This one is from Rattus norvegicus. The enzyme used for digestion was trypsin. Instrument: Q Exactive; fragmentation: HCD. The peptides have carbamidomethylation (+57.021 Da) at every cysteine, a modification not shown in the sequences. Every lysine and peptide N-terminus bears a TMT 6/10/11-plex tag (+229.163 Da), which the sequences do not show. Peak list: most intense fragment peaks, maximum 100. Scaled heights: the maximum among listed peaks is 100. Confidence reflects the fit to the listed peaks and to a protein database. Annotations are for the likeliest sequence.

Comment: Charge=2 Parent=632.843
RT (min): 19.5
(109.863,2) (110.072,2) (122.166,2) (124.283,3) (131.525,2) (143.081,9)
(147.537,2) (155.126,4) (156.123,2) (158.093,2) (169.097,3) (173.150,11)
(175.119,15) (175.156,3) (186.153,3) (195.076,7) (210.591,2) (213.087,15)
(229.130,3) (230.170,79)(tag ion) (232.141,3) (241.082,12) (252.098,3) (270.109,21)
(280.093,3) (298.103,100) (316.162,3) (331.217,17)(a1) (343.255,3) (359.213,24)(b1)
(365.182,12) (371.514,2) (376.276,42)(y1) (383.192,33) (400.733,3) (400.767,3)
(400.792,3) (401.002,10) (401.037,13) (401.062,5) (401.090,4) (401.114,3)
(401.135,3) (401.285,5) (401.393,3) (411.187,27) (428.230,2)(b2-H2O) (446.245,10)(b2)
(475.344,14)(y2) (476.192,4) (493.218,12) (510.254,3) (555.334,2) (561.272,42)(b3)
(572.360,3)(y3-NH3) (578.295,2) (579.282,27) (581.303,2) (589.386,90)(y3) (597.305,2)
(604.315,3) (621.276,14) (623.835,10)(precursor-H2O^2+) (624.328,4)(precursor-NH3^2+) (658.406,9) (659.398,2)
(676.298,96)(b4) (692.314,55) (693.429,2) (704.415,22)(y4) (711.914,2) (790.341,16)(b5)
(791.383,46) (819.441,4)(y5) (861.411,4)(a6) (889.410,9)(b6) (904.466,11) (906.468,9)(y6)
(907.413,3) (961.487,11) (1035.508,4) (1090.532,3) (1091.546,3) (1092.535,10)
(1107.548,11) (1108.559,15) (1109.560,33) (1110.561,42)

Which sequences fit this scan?
1. ESDN(deam)NVK (very strong, 99%)

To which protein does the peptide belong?
Coatomer subunit beta (Copb1, P23514), residues 292 to 298.

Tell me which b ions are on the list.
b1, b2, b3, b4, b5 and b6.

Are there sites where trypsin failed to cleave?
No missed sites.

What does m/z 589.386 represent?
The signal at m/z 589.386 is annotated y3: the last 3 residues (NVK), charge 1+.